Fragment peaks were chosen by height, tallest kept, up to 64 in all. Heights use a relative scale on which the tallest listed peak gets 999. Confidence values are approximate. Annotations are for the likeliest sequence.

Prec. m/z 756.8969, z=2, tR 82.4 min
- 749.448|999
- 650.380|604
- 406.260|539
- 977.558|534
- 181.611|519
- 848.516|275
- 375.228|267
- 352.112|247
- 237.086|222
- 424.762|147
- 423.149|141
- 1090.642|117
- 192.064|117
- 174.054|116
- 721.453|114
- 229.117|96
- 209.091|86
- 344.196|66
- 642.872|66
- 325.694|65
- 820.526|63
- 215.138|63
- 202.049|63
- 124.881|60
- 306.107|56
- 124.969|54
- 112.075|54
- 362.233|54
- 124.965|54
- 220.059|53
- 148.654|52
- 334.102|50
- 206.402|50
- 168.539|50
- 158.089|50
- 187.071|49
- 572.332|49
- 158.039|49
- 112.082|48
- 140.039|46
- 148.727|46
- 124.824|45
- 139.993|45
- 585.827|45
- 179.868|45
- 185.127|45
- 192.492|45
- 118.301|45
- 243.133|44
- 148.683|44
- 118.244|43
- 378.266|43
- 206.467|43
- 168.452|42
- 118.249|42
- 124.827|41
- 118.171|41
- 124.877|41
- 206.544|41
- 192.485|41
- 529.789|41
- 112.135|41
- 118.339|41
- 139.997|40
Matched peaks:
749.448	b4
650.380	b3
406.260	b1
977.558	b6
848.516	b5
352.112	y2
237.086	y1
423.149	y3
1090.642	b7
721.453	a4
229.117	int. VE
344.196	int. PFV
820.526	a5
215.138	int. EI-CO
334.102	y2-H2O
187.071	int. AD
185.127	int. IA
243.133	int. EI
378.266	a1
Candidate: [+304.2071]-TPFVVEIADW[+31.9898], fairly high, 90%
Mass error: -2.6 ppm
Share of listed intensity explained: 58%
From protein: Peptidyl-prolyl cis-trans isomerase C (PPIC, P45877)
Position in protein: 203-212
Observed mass: 1511.779 Da
Order taken from the database: P2-F3

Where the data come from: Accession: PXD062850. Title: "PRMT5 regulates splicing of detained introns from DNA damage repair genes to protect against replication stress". Sample species: Homo sapiens. Sample conditions: material: Merkel cell carcinoma cells. Enzymatic digestion was performed using trypsin. Data were collected with HCD fragmentation on Orbitrap Eclipse.